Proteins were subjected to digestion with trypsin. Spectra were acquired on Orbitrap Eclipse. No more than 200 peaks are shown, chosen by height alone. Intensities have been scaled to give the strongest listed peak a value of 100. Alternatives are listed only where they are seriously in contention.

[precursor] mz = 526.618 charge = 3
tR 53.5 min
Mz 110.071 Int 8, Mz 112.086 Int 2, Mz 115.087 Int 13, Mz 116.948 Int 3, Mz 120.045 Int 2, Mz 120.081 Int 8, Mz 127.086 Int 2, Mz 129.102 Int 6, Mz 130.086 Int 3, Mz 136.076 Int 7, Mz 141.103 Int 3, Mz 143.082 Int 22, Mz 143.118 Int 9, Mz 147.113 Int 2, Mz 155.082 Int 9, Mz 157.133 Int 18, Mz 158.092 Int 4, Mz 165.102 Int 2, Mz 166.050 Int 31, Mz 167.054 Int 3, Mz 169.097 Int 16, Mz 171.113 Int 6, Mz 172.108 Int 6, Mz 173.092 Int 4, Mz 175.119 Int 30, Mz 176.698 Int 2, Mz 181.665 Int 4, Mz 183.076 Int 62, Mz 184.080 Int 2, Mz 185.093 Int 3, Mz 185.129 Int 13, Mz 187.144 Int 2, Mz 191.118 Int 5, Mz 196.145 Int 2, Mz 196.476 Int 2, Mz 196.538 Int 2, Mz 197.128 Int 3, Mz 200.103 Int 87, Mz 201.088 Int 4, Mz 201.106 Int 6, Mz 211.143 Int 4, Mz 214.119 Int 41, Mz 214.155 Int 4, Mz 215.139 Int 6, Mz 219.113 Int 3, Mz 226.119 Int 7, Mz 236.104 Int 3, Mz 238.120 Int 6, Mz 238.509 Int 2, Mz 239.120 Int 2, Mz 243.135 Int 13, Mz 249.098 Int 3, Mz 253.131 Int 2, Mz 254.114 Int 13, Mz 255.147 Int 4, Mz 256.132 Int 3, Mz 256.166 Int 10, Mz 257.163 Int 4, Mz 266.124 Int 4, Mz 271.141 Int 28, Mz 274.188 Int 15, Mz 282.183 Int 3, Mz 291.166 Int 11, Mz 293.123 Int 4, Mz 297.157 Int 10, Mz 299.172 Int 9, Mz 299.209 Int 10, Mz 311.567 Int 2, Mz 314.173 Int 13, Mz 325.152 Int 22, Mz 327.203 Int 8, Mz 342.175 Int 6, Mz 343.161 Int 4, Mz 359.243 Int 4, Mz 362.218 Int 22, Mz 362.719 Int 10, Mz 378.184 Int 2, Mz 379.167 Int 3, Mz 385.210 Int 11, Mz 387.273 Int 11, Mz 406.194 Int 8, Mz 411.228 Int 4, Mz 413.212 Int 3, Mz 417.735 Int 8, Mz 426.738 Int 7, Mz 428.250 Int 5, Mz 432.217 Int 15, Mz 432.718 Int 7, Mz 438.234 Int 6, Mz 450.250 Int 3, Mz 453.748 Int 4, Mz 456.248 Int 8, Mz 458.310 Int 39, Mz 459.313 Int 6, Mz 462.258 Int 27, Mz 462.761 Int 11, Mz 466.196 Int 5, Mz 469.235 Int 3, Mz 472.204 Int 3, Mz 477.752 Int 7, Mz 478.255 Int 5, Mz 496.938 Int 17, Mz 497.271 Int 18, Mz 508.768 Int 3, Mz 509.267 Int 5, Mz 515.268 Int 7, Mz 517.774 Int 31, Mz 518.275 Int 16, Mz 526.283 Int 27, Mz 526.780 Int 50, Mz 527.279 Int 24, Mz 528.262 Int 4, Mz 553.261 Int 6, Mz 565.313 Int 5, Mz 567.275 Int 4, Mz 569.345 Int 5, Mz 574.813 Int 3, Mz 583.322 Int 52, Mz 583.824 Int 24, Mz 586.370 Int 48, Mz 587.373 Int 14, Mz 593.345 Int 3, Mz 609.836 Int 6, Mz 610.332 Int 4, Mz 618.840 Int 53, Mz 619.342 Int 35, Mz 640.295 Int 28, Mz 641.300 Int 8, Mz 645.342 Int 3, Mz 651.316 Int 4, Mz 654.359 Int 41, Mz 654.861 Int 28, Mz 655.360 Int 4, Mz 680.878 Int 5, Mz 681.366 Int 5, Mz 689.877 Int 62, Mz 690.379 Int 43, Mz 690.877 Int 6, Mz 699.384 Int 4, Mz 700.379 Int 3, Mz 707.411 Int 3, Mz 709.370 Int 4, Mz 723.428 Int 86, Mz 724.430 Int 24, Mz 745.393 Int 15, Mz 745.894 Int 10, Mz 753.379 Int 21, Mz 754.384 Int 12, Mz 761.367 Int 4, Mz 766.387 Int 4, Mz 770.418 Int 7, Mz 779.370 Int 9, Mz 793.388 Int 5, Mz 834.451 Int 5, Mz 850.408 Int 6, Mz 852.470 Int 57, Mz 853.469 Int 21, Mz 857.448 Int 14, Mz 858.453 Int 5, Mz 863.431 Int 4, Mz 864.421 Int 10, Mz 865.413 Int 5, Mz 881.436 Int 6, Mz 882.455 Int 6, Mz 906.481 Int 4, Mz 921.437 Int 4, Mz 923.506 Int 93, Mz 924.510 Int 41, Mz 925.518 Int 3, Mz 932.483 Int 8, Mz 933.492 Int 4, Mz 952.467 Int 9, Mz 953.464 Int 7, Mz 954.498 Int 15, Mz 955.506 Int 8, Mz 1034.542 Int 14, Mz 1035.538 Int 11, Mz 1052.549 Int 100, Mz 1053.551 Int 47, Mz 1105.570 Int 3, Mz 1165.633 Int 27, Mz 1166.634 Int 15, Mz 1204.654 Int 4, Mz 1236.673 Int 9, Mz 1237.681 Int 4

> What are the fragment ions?
y1 +R at 175.119, y2 +V at 274.188, y3 +I at 387.273, y4 +A at 458.310, y5 +Q at 586.370, y6 +H at 723.428, y6++ at 362.218, y7 +E at 852.470, y7++ at 426.738, y8 +A at 923.506, y8++ at 462.258, y9 +E at 1052.549, y10 +L at 1165.633, y10++ at 583.322, y11 +A at 1236.673, y11++ at 618.840, y12++ +A at 654.359, y13++ +A at 689.877, b2 +AQ at 200.103, b3 +A at 271.141, b4 +A at 342.175, b5 +A at 413.212, y1-NH3 at 158.092, y2-NH3 at 257.163, y5-NH3 at 569.345, y7-H2O++ at 417.735, y8-NH3 at 906.481, y8-NH3++ at 453.748, y9-H2O at 1034.542, y9-H2O++ at 517.774, y10-NH3++ at 574.813, y11-H2O++ at 609.836, y13-H2O++ at 680.878, y13-NH3++ at 681.366, y14-NH3++ at 745.393, b2-NH3 at 183.076, b3-H2O at 253.131, b3-NH3 at 254.114, b4-NH3 at 325.152, a2 at 172.108, int. AA-CO at 115.087, int. AA at 143.082, int. AL-CO at 157.133, int. EA-CO at 173.092, int. AL at 185.129, int. EA at 201.088, int. AAA at 214.119, int. LE-CO at 215.139, int. LE at 243.135, int. AAL at 256.166, int. HQ at 266.124, int. ALE at 314.173, int. AAAL at 327.203, int. AALE at 385.210, int. HQAI at 450.250, Imm-H at 110.071, Imm-R-NH3 at 112.086, b2-NH3 isotope at 184.080, b2 isotope at 201.106, y6++ isotope at 362.719, y4 isotope at 459.313, y8++ isotope at 462.761, y9-H2O++ isotope at 518.275, y10++ isotope at 583.824, y5 isotope at 587.373, y11-H2O++ isotope at 610.332, y11++ isotope at 619.342, y12++ isotope at 654.861, y12++ 2nd isotope at 655.360, y13++ isotope at 690.379, y13++ 2nd isotope at 690.877, y6 isotope at 724.430, y14-NH3++ isotope at 745.894, y7 isotope at 853.469, y8 isotope at 924.510, y8 2nd isotope at 925.518, y9-H2O isotope at 1035.538, y9 isotope at 1053.551, y10 isotope at 1166.634, y11 isotope at 1237.681

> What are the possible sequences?
AQAAALEAEHQAIVR
Certainty: very high, 99%
Next best: none close
Probably co-isolated: VAQISFDSGK/2 at m/z 526.27, with y1 at 147.113, b2 at 171.113, y3 at 291.166, b3 at 299.172, y4 at 406.194, y5 at 553.261, y6 at 640.295, y7 at 753.379, y8 at 881.436